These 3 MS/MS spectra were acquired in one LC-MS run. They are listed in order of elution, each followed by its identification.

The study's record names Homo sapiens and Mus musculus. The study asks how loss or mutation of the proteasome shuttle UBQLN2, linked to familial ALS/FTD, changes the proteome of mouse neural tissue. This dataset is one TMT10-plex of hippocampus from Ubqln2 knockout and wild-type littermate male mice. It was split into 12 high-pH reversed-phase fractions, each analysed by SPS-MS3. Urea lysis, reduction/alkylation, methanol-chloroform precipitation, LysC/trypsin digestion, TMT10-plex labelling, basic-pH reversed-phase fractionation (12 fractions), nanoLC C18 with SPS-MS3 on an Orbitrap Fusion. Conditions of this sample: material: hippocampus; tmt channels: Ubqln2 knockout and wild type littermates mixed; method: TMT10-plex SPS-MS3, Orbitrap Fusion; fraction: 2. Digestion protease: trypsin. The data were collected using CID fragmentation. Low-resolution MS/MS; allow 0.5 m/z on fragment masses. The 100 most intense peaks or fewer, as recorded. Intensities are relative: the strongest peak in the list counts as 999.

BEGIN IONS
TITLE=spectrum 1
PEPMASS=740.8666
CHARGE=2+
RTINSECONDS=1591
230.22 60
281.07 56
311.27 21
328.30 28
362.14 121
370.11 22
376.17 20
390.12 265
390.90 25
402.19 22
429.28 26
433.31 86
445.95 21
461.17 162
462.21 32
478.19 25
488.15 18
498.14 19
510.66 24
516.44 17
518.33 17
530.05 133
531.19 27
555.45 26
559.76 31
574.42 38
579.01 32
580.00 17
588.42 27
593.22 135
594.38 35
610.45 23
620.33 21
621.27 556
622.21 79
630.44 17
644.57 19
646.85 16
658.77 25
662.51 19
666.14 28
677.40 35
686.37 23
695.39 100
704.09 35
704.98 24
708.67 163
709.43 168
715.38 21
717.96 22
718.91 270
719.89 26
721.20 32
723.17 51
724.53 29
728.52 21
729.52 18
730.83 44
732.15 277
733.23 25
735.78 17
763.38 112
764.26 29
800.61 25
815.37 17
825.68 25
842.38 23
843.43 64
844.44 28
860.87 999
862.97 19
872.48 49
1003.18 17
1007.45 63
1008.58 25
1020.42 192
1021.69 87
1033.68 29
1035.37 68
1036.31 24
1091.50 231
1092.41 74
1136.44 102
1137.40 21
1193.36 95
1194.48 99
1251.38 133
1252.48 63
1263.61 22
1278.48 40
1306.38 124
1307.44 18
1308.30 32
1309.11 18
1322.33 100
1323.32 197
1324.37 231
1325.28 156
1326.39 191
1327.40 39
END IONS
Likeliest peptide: (tmt)-C(cam)AC(cam)PPGYTGIR [very high]
Mods: a TMT 6/10/11-plex tag on the N-terminus, carbamidomethylation on C1 and carbamidomethylation on C3; Neutral mass: 1479.719 Da
Ion assignments: 362.14 a1; 390.12 b1; 429.28 y4-17; 433.31 a2; 461.17 b2; 462.21 b2+i; 510.66 y9(2+); 593.22 a3; 621.27 b3; 622.21 b3+i; 763.38 y7; 764.26 y7+i; 815.37 b5; 842.38 y8-18; 843.43 y8-17; 872.48 b6; 1020.42 y9; 1035.37 b7; 1036.31 b7+i; 1091.50 y10; 1092.41 y10+i; 1136.44 b8; 1137.40 b8+i; 1193.36 b9

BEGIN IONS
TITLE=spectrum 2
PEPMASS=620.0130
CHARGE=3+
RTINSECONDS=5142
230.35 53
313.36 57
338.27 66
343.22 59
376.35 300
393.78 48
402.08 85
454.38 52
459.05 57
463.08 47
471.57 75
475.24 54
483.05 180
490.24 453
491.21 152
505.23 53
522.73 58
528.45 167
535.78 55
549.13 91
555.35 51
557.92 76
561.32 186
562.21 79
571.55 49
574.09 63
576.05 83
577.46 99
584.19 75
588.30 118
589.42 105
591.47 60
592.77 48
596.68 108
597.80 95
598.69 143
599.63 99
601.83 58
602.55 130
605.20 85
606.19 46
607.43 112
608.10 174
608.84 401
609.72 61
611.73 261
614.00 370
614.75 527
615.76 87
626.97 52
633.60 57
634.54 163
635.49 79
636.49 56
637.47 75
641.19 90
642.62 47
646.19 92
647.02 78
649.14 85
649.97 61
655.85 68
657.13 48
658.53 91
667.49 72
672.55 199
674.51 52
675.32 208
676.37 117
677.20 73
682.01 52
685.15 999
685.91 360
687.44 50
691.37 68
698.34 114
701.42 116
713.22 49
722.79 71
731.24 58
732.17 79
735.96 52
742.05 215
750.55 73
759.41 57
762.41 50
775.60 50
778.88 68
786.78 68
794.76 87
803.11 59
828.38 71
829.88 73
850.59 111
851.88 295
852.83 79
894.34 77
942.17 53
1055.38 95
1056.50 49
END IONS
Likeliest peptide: (tmt)-LPNLDC(cam)IQNANK(tmt) [very high]
Mods: a TMT 6/10/11-plex tag on the N-terminus, carbamidomethylation on C6 and a TMT 6/10/11-plex tag on K12; Neutral mass: 1857.017 Da
Ion assignments: 343.22 b1; 376.35 y1; 490.24 y2; 491.21 y2+i; 528.45 b7(2+); 561.32 y3; 562.21 y3+i; 596.68 y8(2+); 614.00 parent-18(3+); 667.49 b4; 675.32 y4; 676.37 y4+i; 685.15 b10(2+); 742.05 b11(2+); 1055.38 b7; 1056.50 b7+i

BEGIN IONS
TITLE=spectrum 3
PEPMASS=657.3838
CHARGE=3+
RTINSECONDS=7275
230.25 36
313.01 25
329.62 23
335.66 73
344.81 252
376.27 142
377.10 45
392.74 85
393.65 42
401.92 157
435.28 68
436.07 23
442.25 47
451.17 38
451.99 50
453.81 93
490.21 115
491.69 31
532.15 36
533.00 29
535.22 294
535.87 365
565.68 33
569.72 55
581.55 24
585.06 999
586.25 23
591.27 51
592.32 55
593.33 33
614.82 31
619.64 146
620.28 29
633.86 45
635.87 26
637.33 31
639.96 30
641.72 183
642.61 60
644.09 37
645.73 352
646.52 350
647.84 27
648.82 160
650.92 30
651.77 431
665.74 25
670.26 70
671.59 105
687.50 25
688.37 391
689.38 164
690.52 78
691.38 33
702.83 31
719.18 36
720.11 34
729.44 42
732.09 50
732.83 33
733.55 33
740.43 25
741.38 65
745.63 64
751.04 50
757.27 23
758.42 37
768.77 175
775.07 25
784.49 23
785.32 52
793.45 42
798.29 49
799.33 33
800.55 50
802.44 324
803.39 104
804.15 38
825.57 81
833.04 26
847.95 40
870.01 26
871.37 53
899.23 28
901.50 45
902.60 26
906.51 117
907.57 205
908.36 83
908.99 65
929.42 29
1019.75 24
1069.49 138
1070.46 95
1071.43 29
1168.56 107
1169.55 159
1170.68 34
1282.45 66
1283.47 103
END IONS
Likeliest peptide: (tmt)-TVLSYLYVNPTNK(tmt) [very high]
Mods: a TMT 6/10/11-plex tag on the N-terminus and a TMT 6/10/11-plex tag on K13; Neutral mass: 1969.130 Da
Ion assignments: 344.81 y4(2+); 376.27 y1; 377.10 y1+i; 401.92 y5(2+); 453.81 b6(2+); 490.21 y2; 535.22 b7(2+); 585.06 b8(2+); 591.27 y3; 641.72 b9(2+); 688.37 y4; 689.38 y4+i; 793.45 b5; 802.44 y5; 803.39 y5+i; 901.50 y6; 902.60 y6+i; 906.51 b6; 1069.49 b7; 1070.46 b7+i; 1168.56 b8